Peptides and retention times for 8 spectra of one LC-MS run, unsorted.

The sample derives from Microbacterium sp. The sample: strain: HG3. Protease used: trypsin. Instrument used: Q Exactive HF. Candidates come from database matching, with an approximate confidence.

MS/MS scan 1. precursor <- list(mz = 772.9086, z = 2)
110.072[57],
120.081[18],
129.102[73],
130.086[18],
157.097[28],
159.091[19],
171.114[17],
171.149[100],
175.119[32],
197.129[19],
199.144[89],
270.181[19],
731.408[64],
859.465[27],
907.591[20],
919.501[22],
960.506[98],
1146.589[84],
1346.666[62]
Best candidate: VVAEWTQSELQVR (99%)
Interpreted peaks: 159.091 (imm(W)), 171.114 (internal-VA), 171.149 (a2), 175.119 (y1), 199.144 (b2), 270.181 (b3), 731.408 (y6), 859.465 (y7), 960.506 (y8), 1146.589 (y9), 1346.666 (y11)
Eluted at 58.8 min

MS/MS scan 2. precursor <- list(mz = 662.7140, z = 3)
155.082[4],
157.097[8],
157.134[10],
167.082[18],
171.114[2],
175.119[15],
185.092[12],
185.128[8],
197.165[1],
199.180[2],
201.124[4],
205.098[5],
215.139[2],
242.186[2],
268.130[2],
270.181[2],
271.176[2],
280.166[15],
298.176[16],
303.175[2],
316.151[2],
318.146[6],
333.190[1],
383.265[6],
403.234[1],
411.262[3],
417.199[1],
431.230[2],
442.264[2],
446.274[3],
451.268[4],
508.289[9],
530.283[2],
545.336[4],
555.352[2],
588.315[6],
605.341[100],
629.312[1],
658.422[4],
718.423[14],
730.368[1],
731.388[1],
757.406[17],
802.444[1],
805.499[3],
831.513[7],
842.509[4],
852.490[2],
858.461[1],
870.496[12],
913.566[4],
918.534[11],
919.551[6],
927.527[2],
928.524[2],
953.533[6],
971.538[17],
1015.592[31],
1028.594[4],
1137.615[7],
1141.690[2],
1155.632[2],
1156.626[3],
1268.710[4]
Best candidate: KLAELSDITPSLLPGYLR (99%)
Interpreted peaks: 155.082 (internal-PG), 157.097 (internal-PS-CO), 157.134 (internal-LA-CO), 167.082 (internal-PS-H2O), 175.119 (y1), 185.092 (internal-PS), 185.128 (internal-LA), 201.124 (internal-LS), 215.139 (internal-IT), 242.186 (b2), 271.176 (y2-NH3), 280.166 (internal-PSL-H2O), 298.176 (internal-PSL), 303.175 (y5^2), 316.151 (internal-LSD), 318.146 (internal-PGY), 411.262 (internal-PSLL), 417.199 (internal-SDIT), 431.230 (internal-LPGY), 442.264 (b4), 451.268 (y3), 508.289 (y4), 555.352 (b5), 588.315 (y5-NH3), 605.341 (y5), 718.423 (y6), 757.406 (b7), 831.513 (y7), 852.490 (b8-H2O), 870.496 (b8), 918.534 (y8), 953.533 (b9-H2O), 971.538 (b9), 1015.592 (y9), 1137.615 (b11-H2O), 1155.632 (b11), 1268.710 (b12)
Likely interfering peptide: FGADEFLVLSAR/2 at m/z 662.85, with 205.098 (b2), 333.190 (y3), 446.274 (y4), 658.422 (y6), 805.499 (y7)
Eluted at 89.9 min

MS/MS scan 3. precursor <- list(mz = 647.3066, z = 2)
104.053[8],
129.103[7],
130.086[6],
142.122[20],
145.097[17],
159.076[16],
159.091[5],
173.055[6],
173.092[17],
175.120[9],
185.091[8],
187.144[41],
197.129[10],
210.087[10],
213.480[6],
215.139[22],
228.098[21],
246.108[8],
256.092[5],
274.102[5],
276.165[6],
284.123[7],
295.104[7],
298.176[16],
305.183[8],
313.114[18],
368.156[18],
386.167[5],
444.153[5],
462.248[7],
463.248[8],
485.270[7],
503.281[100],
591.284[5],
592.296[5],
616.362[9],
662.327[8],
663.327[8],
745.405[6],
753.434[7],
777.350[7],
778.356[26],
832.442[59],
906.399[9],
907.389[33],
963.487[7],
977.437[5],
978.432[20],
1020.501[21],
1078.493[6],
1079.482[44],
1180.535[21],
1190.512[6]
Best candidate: DGTGMSEIPTSAK (99%)
Interpreted peaks: 104.053 (imm(M)), 129.103 (y1-H2O), 130.086 (y1-NH3), 173.055 (b2), 246.108 (a3), 256.092 (b3-H2O), 274.102 (b3), 305.183 (y3), 313.114 (b4-H2O), 444.153 (b5-H2O), 485.270 (y5-H2O), 503.281 (y5), 616.362 (y6), 745.405 (y7), 832.442 (y8), 963.487 (y9), 1020.501 (y10)
Likely interfering peptide: ITTAEDAEWTR/2 at m/z 646.81, with 175.120 (y1), 215.139 (b2), 276.165 (y2), 462.248 (y3), 591.284 (y4), 662.327 (y5), 777.350 (y6), 906.399 (y7), 977.437 (y8)
Eluted at 33.3 min

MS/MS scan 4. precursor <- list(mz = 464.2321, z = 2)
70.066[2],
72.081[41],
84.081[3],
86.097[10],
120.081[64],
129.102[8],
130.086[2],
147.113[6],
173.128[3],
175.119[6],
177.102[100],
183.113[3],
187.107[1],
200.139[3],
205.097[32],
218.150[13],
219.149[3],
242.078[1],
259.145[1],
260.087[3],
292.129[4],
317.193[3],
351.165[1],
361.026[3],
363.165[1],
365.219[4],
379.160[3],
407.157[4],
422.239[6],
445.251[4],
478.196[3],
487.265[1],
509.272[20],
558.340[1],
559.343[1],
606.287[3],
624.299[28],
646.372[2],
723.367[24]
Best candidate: GFVDSGFAK (99%)
Interpreted peaks: 72.081 (imm(V)), 84.081 (imm(K-NH3)), 120.081 (imm(F)), 129.102 (y1-H2O), 130.086 (y1-NH3), 147.113 (y1), 177.102 (a2), 200.139 (y2-H2O), 205.097 (b2), 218.150 (y2), 242.078 (internal-DSG-H2O), 260.087 (internal-DSG), 292.129 (internal-SGF), 363.165 (internal-SGFA), 365.219 (y3), 407.157 (internal-DSGF), 422.239 (y4), 509.272 (y5), 606.287 (y6-H2O), 624.299 (y6), 723.367 (y7)
Eluted at 40.0 min

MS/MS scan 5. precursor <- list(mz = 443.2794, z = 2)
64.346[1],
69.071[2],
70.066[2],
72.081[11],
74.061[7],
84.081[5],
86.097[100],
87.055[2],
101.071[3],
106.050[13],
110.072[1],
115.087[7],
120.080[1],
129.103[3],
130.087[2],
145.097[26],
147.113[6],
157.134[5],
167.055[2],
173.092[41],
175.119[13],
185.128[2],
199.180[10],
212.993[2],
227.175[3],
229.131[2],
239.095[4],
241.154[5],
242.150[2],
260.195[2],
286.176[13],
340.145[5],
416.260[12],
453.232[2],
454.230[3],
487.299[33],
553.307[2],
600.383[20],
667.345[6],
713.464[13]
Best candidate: TALLAAVAR (99%)
Interpreted peaks: 72.081 (imm(V)), 74.061 (a1), 86.097 (imm(L/I)), 145.097 (a2), 157.134 (internal-AL-CO), 173.092 (b2), 175.119 (y1), 185.128 (internal-AL), 199.180 (internal-LL-CO), 227.175 (internal-LL), 229.131 (y2-NH3), 242.150 (internal-AAV), 286.176 (b3), 416.260 (y4), 487.299 (y5), 600.383 (y6), 713.464 (y7)
Eluted at 42.6 min

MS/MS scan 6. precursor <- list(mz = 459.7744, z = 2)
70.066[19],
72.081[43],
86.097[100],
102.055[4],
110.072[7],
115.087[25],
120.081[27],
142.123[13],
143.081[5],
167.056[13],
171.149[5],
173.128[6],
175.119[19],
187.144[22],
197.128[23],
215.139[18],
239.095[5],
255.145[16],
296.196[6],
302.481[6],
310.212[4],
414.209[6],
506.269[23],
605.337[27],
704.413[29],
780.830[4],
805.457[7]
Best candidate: ITVVSFPR (99%)
Interpreted peaks: 70.066 (imm(P)), 72.081 (imm(V)), 86.097 (imm(L/I)), 120.081 (imm(F)), 175.119 (y1), 187.144 (a2), 197.128 (b2-H2O), 215.139 (b2), 255.145 (y2-NH3), 296.196 (b3-H2O), 506.269 (y4), 605.337 (y5), 704.413 (y6), 805.457 (y7)
Eluted at 51.4 min

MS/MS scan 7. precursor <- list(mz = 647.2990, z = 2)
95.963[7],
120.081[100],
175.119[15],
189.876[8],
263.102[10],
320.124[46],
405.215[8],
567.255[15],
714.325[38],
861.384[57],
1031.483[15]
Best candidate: FDGLFFSSSMR (99%)
Interpreted peaks: 120.081 (imm(F)), 175.119 (y1), 263.102 (b2), 320.124 (b3), 567.255 (y5), 714.325 (y6), 861.384 (y7)
Eluted at 84.5 min

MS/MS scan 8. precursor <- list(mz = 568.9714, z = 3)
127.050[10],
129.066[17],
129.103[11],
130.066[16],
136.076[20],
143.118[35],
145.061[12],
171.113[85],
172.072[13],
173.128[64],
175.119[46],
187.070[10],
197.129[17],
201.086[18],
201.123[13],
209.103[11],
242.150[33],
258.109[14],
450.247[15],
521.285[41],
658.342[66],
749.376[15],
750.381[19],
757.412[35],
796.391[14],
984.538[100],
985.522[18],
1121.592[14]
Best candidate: LGAEAAAHGAVVHAFQR (99%)
Interpreted peaks: 129.066 (internal-GA), 143.118 (a2), 171.113 (b2), 175.119 (y1), 201.086 (internal-AE), 209.103 (internal-AH), 242.150 (b3), 258.109 (internal-GAE), 450.247 (y3), 521.285 (y4), 658.342 (y5), 757.412 (y6), 984.538 (y9), 1121.592 (y10)
Eluted at 30.5 min